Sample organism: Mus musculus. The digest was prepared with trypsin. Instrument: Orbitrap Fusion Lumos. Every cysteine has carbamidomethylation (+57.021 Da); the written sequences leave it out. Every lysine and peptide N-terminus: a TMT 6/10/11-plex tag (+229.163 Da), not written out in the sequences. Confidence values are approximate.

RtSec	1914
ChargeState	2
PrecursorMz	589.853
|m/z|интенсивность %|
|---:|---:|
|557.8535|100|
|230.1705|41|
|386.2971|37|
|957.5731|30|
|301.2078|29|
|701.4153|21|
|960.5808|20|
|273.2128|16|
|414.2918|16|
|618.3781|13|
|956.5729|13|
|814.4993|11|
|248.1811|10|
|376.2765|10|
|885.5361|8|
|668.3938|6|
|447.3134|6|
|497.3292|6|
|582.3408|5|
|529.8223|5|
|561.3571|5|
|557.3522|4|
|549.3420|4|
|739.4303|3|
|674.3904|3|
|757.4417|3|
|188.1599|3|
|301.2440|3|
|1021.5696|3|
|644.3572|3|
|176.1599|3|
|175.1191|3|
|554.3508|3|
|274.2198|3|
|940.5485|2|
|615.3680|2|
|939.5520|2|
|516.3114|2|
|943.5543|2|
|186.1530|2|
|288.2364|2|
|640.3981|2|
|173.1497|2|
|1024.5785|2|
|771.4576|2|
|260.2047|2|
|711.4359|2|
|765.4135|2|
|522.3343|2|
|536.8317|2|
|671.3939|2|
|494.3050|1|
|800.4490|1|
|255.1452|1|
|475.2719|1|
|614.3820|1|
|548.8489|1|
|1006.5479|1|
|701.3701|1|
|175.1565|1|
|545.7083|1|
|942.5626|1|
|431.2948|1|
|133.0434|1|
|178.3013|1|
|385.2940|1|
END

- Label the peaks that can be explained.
  557.8535 [precursor-CH4SO^2+] | 230.1705 [cleaved tag] | 386.2971 [a2] | 301.2078 [b1] | 701.4153 [y5-CH4SO] | 273.2128 [a1] | 414.2918 [b2] | 618.3781 [y4] | 814.4993 [y6-CH4SO] | 376.2765 [y1] | 668.3938 [b5-CH4SO] | 447.3134 [y2] | 497.3292 [b3-CH4SO] | 561.3571 [y3] | 739.4303 [b6-CH4SO] | 554.3508 [b4-CH4SO] | 765.4135 [y5]

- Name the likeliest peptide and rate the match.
  1. AIM(ox)GNAK - secure

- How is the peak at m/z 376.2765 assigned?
  The signal at m/z 376.2765 corresponds to y1, namely the last residue (K), charge 1+.